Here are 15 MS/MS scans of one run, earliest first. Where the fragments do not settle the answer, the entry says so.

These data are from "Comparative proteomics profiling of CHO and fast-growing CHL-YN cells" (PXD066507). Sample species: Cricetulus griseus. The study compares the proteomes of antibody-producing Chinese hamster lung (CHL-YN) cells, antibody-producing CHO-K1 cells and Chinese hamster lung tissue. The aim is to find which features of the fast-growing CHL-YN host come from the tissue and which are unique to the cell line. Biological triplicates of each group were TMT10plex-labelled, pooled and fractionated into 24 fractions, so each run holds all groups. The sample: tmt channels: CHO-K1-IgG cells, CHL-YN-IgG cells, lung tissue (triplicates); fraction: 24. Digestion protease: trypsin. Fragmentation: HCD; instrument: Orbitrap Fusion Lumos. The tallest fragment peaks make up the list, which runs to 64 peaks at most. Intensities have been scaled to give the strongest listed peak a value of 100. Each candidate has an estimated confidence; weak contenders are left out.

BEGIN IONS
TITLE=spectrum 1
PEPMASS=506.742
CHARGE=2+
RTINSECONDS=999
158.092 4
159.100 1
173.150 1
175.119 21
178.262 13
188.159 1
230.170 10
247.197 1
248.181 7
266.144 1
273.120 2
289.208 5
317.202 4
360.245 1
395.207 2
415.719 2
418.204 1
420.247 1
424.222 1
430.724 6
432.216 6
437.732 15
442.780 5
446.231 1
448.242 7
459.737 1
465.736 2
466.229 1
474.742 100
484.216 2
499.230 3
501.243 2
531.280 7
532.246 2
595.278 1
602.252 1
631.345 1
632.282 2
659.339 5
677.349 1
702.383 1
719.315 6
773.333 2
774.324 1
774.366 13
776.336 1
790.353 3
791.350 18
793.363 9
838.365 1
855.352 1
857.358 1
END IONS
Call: [+229.1629]-M[+15.9949]AM[+15.9949]DAGR - 90%
Matched intensity: 54% | Observed mass: 1011.469 Da | Residues whose order the peaks leave open: M1-A2, D4-G6
Interpreted peaks: y1+ at 175.119; y4+ at 418.204; b2+ at 448.242; b3+ at 595.278; b6+ at 838.365; y1-NH3+ at 158.092; y5-CH4SO+ at 501.243; b3-CH4SO+ at 531.280; b6-CH4SO+ at 774.366; a2+ at 420.247; precursor-CH4SO++ at 474.742; cleaved tag at 230.170

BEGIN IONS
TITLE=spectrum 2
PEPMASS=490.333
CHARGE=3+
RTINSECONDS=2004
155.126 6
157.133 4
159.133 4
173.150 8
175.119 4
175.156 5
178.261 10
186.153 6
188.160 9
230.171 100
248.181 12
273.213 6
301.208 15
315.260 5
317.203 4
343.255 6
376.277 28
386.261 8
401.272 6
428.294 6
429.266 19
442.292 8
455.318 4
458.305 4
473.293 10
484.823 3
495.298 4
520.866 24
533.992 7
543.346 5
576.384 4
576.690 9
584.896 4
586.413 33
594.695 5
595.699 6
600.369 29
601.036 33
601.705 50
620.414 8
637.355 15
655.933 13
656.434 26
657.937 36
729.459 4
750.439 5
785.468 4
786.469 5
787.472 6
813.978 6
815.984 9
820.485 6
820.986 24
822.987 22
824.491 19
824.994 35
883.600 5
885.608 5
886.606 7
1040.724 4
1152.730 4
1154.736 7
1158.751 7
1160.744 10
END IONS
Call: [+229.1629]-AQPK[+229.1629]PLK[+229.1629] - 80%
Observed mass: 1467.977 Da
Interpreted peaks: y1+ at 376.277; y3+ at 586.413; y5+ at 1040.724; y5++ at 520.866; y6++ at 584.896; b1+ at 301.208; b2+ at 429.266; b4++ at 442.292; y6-NH3++ at 576.384; a1+ at 273.213; a2+ at 401.272; cleaved tag at 230.171

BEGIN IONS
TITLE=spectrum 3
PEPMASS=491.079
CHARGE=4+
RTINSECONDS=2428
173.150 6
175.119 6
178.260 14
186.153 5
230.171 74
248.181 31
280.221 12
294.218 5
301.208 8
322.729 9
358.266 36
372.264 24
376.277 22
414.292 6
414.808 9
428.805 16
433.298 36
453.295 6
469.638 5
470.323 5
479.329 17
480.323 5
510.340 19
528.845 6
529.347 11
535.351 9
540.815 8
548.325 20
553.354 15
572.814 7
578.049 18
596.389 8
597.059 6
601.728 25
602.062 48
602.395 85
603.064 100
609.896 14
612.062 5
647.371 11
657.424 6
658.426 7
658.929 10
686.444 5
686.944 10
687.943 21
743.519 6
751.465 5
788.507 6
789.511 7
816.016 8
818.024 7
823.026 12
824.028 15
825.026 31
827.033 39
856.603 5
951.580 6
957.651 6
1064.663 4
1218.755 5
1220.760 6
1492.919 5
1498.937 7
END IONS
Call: [+229.1629]-K[+229.1629]GVITVK[+229.1629]DGK[+229.1629] - 99%
Matched intensity: 36% | Observed mass: 1960.287 Da | Residues whose order the peaks leave open: none
Interpreted peaks: y1+ at 376.277; y2+ at 433.298; y3+ at 548.325; y4++ at 453.295; y6++ at 553.354; y7++ at 609.896; y9++ at 687.943; b1++ at 294.218; b2++ at 322.729; b3+ at 743.519; b3++ at 372.264; b4+ at 856.603; b4++ at 428.805; b5+ at 957.651; b5++ at 479.329; b8+++ at 510.340; b9+++ at 529.347; y1-H2O+ at 358.266; b5-H2O++ at 470.323; cleaved tag at 230.171

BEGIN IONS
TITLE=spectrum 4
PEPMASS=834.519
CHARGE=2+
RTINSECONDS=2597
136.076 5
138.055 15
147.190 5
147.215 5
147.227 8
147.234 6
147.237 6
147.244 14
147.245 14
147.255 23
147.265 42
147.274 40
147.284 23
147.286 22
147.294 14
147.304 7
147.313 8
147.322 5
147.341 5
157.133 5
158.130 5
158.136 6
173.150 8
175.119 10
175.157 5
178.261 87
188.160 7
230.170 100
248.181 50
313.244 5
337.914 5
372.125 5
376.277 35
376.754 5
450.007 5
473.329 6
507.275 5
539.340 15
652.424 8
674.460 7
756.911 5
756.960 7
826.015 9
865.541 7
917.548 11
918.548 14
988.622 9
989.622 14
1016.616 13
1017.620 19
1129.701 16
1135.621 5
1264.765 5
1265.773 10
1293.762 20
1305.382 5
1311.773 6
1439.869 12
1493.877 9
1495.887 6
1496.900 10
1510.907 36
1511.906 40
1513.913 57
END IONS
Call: [+229.1629]-SK[+229.1629]ENVLYK[+229.1629] - 90%
Matched intensity: 23% | Observed mass: 1667.023 Da | Residues whose order the peaks leave open: S1-K2
Interpreted peaks: y1+ at 376.277; y2+ at 539.340; y3+ at 652.424; y5+ at 865.541; b2+ at 674.460; b4+ at 917.548; b5+ at 1016.616; b6+ at 1129.701; a5+ at 988.622; Imm-Y at 136.076; cleaved tag at 230.170

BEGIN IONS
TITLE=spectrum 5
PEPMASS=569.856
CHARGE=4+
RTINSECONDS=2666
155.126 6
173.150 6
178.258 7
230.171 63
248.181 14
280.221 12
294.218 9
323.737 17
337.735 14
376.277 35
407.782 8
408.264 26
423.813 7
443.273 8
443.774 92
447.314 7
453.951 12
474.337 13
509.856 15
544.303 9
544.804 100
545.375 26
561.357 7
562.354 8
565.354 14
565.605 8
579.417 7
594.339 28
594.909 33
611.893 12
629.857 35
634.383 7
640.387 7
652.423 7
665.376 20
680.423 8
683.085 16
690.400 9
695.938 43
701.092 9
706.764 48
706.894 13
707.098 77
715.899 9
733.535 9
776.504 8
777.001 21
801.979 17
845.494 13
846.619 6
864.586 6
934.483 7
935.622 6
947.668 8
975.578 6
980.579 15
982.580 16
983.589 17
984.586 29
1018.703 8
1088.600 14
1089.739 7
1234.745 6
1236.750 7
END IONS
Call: [+229.1629]-K[+229.1629]SPDSDVAATLK[+229.1629]K[+229.1629] - 99%
Matched intensity: 58% | Observed mass: 2275.395 Da | Residues whose order the peaks leave open: P3-D4
Interpreted peaks: y1+ at 376.277; y2+ at 733.535; y3+ at 846.619; y3++ at 423.813; y4+ at 947.668; y4++ at 474.337; y5+ at 1018.703; y5++ at 509.856; y6+ at 1089.739; y6++ at 545.375; y7++ at 594.909; y8++ at 652.423; y9++ at 695.938; y11++ at 801.979; y12++ at 845.494; b1++ at 294.218; b2++ at 337.735; b4++ at 443.774; b6+ at 1088.600; b6++ at 544.804; b7++ at 594.339; b8++ at 629.857; b9++ at 665.376; b10++ at 715.899; b12+++ at 634.383; b10-H2O++ at 706.894; precursor-H2O++++ at 565.354; precursor-NH3++++ at 565.605; cleaved tag at 230.171

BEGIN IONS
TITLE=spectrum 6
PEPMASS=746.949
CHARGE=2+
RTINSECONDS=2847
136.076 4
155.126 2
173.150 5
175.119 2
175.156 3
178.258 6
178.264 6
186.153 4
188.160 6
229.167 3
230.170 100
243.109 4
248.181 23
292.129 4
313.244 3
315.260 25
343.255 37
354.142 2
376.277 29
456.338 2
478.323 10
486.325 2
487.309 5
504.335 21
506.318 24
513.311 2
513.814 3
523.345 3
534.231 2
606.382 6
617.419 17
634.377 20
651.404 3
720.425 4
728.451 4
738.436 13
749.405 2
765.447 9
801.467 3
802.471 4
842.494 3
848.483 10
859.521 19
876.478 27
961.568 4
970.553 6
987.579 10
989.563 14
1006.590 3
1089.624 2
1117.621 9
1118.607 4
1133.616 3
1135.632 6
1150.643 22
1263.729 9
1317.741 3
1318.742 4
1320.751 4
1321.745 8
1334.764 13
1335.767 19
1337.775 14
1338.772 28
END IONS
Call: [+229.1629]-LYQNQLQK[+229.1629] - 99%
Matched intensity: 68% | Observed mass: 1491.883 Da | Residues whose order the peaks leave open: N4-Q5
Interpreted peaks: y1+ at 376.277; y2+ at 504.335; y3+ at 617.419; y5+ at 859.521; y6+ at 987.579; y7+ at 1150.643; b1+ at 343.255; b2+ at 506.318; b3+ at 634.377; b5+ at 876.478; b6+ at 989.563; b7+ at 1117.621; y2-H2O+ at 486.325; y2-NH3+ at 487.309; y4-NH3+ at 728.451; y5-NH3+ at 842.494; y6-NH3+ at 970.553; y7-NH3+ at 1133.616; a1+ at 315.260; a2+ at 478.323; a3+ at 606.382; a5+ at 848.483; a6+ at 961.568; a7+ at 1089.624; precursor-NH3++ at 738.436; internal-QN at 243.109; internal-YQ at 292.129; internal-YQNQ at 534.231; Imm-Y at 136.076; cleaved tag at 230.170

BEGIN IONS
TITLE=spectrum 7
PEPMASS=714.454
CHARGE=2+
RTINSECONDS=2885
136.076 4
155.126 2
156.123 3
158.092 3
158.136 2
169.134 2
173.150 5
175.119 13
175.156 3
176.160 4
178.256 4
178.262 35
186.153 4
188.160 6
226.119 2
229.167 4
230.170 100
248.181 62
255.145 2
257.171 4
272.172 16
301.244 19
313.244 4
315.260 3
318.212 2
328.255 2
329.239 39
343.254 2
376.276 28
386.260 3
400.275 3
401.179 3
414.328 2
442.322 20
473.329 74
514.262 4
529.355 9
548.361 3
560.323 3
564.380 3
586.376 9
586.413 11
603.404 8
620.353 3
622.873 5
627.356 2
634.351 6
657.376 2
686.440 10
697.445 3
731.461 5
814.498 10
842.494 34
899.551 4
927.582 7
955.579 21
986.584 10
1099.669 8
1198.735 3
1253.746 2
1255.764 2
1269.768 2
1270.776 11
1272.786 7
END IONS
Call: [+229.1629]-VISGQQLPK[+229.1629] - 99%
Matched intensity: 59% | Observed mass: 1426.893 Da | Residues whose order the peaks leave open: none
Interpreted peaks: y1+ at 376.276; y2+ at 473.329; y3+ at 586.413; y6+ at 899.551; y7+ at 986.584; y8+ at 1099.669; b1+ at 329.239; b2+ at 442.322; b3+ at 529.355; b4+ at 586.376; b6+ at 842.494; b7+ at 955.579; y4-NH3+ at 697.445; a1+ at 301.244; a2+ at 414.328; a6+ at 814.498; a7+ at 927.582; internal-SGQQ at 401.179; cleaved tag at 230.170

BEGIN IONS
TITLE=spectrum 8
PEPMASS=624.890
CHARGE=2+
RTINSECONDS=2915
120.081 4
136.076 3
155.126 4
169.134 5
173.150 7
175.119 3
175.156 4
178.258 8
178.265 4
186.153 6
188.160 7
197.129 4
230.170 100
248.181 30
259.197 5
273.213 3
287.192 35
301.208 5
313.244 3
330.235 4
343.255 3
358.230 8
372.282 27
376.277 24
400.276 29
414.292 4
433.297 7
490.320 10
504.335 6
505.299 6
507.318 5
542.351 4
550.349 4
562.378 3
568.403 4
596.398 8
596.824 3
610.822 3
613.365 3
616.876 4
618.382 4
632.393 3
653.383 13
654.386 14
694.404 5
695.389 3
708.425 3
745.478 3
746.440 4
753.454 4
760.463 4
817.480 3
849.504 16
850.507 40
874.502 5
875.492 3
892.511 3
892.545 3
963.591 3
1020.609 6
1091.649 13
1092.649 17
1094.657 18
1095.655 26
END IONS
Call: [+229.1629]-GLPVYNK[+229.1629] - 99%
Matched intensity: 44% | Observed mass: 1247.765 Da | Residues whose order the peaks leave open: P3-V4
Interpreted peaks: y1+ at 376.277; y2+ at 490.320; y3+ at 653.383; y5+ at 849.504; b1+ at 287.192; b2+ at 400.276; b4+ at 596.398; a1+ at 259.197; a2+ at 372.282; a4+ at 568.403; Imm-Y at 136.076; cleaved tag at 230.170
Further peaks fit a co-eluting peptide: [+229.1629]-QFLQAGK[+229.1629], charge 2, m/z 625.39; its peaks: y2+ at 433.297; y3+ at 504.335; b2+ at 505.299; b3+ at 618.382; y4+ at 632.393; y5+ at 745.478; b4+ at 746.440; b5+ at 817.480; b6+ at 874.502; y6+ at 892.545

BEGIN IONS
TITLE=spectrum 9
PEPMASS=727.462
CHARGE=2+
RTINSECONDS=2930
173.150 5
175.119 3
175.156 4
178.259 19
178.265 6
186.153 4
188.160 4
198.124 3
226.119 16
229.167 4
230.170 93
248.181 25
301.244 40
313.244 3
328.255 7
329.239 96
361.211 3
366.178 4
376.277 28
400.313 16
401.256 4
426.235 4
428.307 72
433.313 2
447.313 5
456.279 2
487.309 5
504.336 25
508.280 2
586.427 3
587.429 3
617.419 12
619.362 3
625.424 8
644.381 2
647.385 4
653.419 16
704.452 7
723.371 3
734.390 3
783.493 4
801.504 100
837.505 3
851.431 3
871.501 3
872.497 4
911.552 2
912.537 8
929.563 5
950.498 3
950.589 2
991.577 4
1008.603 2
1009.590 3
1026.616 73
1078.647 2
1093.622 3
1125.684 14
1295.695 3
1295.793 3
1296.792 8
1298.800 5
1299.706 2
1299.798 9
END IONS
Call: [+229.1629]-VVPQPSLQK[+229.1629] - 99%
Matched intensity: 80% | Observed mass: 1452.909 Da | Residues whose order the peaks leave open: none
Interpreted peaks: y1+ at 376.277; y2+ at 504.336; y3+ at 617.419; y4+ at 704.452; y5+ at 801.504; y5++ at 401.256; y6+ at 929.563; y7+ at 1026.616; y8+ at 1125.684; b1+ at 329.239; b2+ at 428.307; b4+ at 653.419; b6+ at 837.505; b7+ at 950.589; b8+ at 1078.647; y2-NH3+ at 487.309; y5-H2O+ at 783.493; y6-H2O+ at 911.552; y6-NH3+ at 912.537; y6-H2O++ at 456.279; y7-H2O+ at 1008.603; y7-NH3+ at 1009.590; a1+ at 301.244; a2+ at 400.313; a4+ at 625.424; internal-PQ-CO at 198.124; internal-PQ at 226.119; internal-QPSL at 426.235; cleaved tag at 230.170

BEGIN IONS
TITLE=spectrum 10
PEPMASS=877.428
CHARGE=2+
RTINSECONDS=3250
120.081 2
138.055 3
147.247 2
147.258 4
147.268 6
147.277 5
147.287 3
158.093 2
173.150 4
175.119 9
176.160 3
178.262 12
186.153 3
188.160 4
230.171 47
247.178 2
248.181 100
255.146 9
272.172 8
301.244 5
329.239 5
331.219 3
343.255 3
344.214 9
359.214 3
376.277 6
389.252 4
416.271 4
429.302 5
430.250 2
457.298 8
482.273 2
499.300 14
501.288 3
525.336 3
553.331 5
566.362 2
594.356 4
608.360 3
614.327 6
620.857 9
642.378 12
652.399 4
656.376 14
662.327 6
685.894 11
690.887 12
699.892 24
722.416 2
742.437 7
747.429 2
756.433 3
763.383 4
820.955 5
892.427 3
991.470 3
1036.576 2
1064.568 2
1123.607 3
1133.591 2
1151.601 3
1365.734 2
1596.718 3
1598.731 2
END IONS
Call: [+229.1629]-EAAFDETEQDLTR - 90%
Matched intensity: 20% | Observed mass: 1752.841 Da | Residues whose order the peaks leave open: F4-D5, T7-D10, L11-T12
Interpreted peaks: y1+ at 175.119; y3+ at 389.252; y8+ at 991.470; b1+ at 359.214; b2+ at 430.250; b3+ at 501.288; b5+ at 763.383; b6+ at 892.427; y1-NH3+ at 158.093; y5-H2O+ at 614.327; a1+ at 331.219; Imm-F at 120.081; cleaved tag at 230.171

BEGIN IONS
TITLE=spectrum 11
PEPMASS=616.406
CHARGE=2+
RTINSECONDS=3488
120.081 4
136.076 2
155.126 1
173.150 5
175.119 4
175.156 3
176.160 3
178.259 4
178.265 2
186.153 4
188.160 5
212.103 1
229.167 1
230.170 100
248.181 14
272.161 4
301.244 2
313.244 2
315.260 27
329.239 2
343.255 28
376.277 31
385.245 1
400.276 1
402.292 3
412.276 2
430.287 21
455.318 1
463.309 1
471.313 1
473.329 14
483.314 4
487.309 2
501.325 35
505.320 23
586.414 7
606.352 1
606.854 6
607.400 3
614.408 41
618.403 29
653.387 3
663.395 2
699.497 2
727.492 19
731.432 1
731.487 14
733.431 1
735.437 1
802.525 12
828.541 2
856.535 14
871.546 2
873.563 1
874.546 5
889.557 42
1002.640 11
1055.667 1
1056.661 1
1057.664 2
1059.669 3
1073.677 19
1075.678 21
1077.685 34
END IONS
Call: [+229.1629]-ISAIIEK[+229.1629] - 99%
Matched intensity: 73% | Observed mass: 1230.797 Da | Residues whose order the peaks leave open: none
Interpreted peaks: y1+ at 376.277; y2+ at 505.320; y3+ at 618.403; y4+ at 731.487; y5+ at 802.525; y6+ at 889.557; b1+ at 343.255; b2+ at 430.287; b3+ at 501.325; b4+ at 614.408; b5+ at 727.492; b6+ at 856.535; y2-H2O+ at 487.309; y6-H2O+ at 871.546; b2-H2O+ at 412.276; b3-H2O+ at 483.314; a1+ at 315.260; a2+ at 402.292; a3+ at 473.329; a4+ at 586.414; a5+ at 699.497; a6+ at 828.541; precursor-H2O++ at 607.400; internal-SAI at 272.161; internal-SAII at 385.245; cleaved tag at 230.170

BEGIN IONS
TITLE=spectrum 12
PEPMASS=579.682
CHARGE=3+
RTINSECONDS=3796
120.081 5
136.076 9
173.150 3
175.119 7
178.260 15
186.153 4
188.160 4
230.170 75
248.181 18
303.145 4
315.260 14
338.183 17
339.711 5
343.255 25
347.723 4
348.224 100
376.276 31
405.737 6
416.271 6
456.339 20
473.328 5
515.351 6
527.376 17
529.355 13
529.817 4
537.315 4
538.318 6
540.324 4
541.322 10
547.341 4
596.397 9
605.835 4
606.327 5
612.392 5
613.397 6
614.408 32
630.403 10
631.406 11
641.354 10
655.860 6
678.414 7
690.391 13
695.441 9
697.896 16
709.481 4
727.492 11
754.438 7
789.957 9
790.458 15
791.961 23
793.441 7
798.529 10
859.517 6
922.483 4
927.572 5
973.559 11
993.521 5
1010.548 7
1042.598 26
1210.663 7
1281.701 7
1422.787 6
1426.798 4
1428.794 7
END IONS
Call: [+229.1629]-LLASIAEDYRK[+229.1629] - 99%
Matched intensity: 64% | Observed mass: 1736.024 Da | Residues whose order the peaks leave open: Y9-R10
Interpreted peaks: y1+ at 376.276; y3+ at 695.441; y3++ at 348.224; y4++ at 405.737; y6+ at 1010.548; y8+ at 1210.663; y8++ at 605.835; y9+ at 1281.701; y9++ at 641.354; y10++ at 697.896; b1+ at 343.255; b2+ at 456.339; b3+ at 527.376; b4+ at 614.408; b5+ at 727.492; b6+ at 798.529; b7+ at 927.572; b8+ at 1042.598; y2-NH3+ at 515.351; y3-NH3+ at 678.414; y3-NH3++ at 339.711; y4-NH3+ at 793.441; y5-NH3+ at 922.483; y6-NH3+ at 993.521; b4-H2O+ at 596.397; b5-H2O+ at 709.481; a1+ at 315.260; Imm-Y at 136.076; cleaved tag at 230.170

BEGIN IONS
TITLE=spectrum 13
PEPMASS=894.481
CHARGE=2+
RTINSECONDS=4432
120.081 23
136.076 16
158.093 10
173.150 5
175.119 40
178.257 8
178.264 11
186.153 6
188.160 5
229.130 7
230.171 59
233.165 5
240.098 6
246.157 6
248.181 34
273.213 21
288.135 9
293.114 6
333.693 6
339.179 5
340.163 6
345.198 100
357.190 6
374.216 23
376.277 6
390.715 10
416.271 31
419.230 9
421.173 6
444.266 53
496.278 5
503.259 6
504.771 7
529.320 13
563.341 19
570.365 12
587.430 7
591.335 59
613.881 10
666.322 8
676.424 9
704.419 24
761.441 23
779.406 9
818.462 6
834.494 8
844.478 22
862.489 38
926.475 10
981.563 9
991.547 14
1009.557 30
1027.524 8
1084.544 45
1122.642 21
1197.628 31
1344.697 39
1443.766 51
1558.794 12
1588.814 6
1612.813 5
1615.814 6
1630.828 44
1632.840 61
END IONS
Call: [+229.1629]-DVFLGTFLYEQAR - 99%
Matched intensity: 72% | Observed mass: 1786.947 Da | Residues whose order the peaks leave open: none
Interpreted peaks: y1+ at 175.119; y2+ at 246.157; y3+ at 374.216; y4+ at 503.259; y5+ at 666.322; y6+ at 779.406; y7+ at 926.475; y8+ at 1027.524; y9+ at 1084.544; y10+ at 1197.628; y11+ at 1344.697; y12+ at 1443.766; b1+ at 345.198; b2+ at 444.266; b3+ at 591.335; b4+ at 704.419; b5+ at 761.441; b6+ at 862.489; b7+ at 1009.557; b8+ at 1122.642; y1-NH3+ at 158.093; y2-NH3+ at 229.130; y3-NH3+ at 357.190; b6-H2O+ at 844.478; b7-H2O+ at 991.547; a2+ at 416.271; a3+ at 563.341; a4+ at 676.424; a6+ at 834.494; a7+ at 981.563; internal-YE at 293.114; internal-FLGT at 419.230; internal-YEQ at 421.173; Imm-F at 120.081; Imm-Y at 136.076; cleaved tag at 230.171

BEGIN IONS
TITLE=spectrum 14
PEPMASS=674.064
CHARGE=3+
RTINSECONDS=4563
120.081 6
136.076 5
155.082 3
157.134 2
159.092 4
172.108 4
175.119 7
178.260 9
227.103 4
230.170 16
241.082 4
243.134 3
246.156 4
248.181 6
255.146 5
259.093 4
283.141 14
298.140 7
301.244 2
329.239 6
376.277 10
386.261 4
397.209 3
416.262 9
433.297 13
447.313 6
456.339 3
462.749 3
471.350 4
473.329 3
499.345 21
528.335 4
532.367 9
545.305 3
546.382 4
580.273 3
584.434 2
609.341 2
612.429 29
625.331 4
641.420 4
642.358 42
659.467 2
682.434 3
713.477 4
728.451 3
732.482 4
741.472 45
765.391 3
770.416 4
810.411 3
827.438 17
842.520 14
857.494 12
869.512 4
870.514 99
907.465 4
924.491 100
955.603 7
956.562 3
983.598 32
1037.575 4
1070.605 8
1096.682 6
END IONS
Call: [+229.1629]-VGLLEELLPGQPEAVAR - 99%
Matched intensity: 79% | Observed mass: 2019.170 Da | Residues whose order the peaks leave open: A14-V15
Interpreted peaks: y1+ at 175.119; y2+ at 246.156; y4+ at 416.262; y5+ at 545.305; y6+ at 642.358; y7+ at 770.416; y8+ at 827.438; y9+ at 924.491; y9++ at 462.749; y10+ at 1037.575; b1+ at 329.239; b2+ at 386.261; b3+ at 499.345; b4+ at 612.429; b5+ at 741.472; b6+ at 870.514; b7+ at 983.598; b8+ at 1096.682; y6-NH3+ at 625.331; y8-NH3+ at 810.411; y9-NH3+ at 907.465; a1+ at 301.244; a3+ at 471.350; a4+ at 584.434; a5+ at 713.477; a6+ at 842.520; a7+ at 955.603; internal-PG at 155.082; internal-PE at 227.103; internal-EE-H2O at 241.082; internal-LE at 243.134; internal-EE at 259.093; internal-PGQ at 283.141; internal-PEA at 298.140; internal-PEAV at 397.209; internal-PGQPEA at 580.273; cleaved tag at 230.170

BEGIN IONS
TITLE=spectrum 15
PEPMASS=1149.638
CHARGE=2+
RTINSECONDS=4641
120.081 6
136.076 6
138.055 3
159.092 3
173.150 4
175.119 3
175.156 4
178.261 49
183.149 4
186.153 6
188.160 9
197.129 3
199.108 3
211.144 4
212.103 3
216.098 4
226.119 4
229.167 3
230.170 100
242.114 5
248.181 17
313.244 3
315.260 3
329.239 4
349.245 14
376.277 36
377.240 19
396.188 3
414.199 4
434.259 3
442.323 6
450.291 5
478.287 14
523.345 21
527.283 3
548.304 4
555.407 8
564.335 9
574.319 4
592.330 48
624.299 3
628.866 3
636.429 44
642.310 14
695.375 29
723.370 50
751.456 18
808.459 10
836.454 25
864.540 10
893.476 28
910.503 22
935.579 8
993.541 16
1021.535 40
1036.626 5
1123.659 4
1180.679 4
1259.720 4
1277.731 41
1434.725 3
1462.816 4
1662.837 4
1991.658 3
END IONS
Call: [+229.1629]-FTNMLGQPGSTALDLFK[+229.1629] - 99%
Matched intensity: 76% | Observed mass: 2297.261 Da | Residues whose order the peaks leave open: none
Interpreted peaks: y1+ at 376.277; y2+ at 523.345; y3+ at 636.429; y4+ at 751.456; y5+ at 864.540; y6+ at 935.579; y7+ at 1036.626; y8+ at 1123.659; y9+ at 1180.679; y10+ at 1277.731; y12+ at 1462.816; b1+ at 377.240; b2+ at 478.287; b3+ at 592.330; b4+ at 723.370; b5+ at 836.454; b6+ at 893.476; b7+ at 1021.535; b12+ at 1434.725; b14+ at 1662.837; y10-H2O+ at 1259.720; b3-H2O+ at 574.319; a1+ at 349.245; a2+ at 450.291; a3+ at 564.335; a4+ at 695.375; a5+ at 808.459; a7+ at 993.541; internal-TN at 216.098; internal-QP at 226.119; internal-PGS at 242.114; internal-PGSTA at 414.199; internal-PGSTAL at 527.283; Imm-F at 120.081; cleaved tag at 230.170